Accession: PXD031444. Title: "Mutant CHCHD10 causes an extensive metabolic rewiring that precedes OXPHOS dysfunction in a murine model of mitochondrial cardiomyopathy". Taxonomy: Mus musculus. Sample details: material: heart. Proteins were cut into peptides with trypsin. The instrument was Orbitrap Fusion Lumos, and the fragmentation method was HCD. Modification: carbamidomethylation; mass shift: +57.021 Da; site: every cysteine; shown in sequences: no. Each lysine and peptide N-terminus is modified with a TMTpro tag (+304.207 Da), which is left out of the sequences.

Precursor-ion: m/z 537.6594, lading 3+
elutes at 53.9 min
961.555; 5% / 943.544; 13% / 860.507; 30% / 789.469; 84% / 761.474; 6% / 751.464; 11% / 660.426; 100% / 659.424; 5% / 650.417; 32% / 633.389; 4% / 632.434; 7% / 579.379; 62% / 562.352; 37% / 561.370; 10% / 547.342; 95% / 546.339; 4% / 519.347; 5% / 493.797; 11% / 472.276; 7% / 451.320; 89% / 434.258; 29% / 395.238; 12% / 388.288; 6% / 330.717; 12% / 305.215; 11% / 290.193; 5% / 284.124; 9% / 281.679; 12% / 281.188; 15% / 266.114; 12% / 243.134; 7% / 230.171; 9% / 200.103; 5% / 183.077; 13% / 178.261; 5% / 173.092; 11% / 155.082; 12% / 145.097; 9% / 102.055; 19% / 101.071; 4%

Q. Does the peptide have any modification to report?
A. No, none to report.

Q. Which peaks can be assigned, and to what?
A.
imm. Q 101.071
imm. E 102.055
internal AT-CO 145.097
internal AT-H2O 155.082
internal AT 173.092
internal AQ 200.103
internal LE 243.134
y2-NH3++ 281.679
y2++ 290.193
cleaved tag 305.215
b1 434.258
y1 451.320
a2 519.347
b2 547.342
y2-H2O 561.370
y2-NH3 562.352
y2 579.379
a3 632.434
y3-NH3 633.389
y3 650.417
b3 660.426
y4 751.464
a4 761.474
b4 789.469
b5 860.507
b6-H2O 943.544
b6 961.555

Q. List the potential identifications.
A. ELLEATAQK
Probability correct: 99%
Alternatives: n/a

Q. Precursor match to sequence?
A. The error is +1.7 ppm, given a calculated m/z of 537.6585.

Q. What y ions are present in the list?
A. y1, y2, y3 and y4.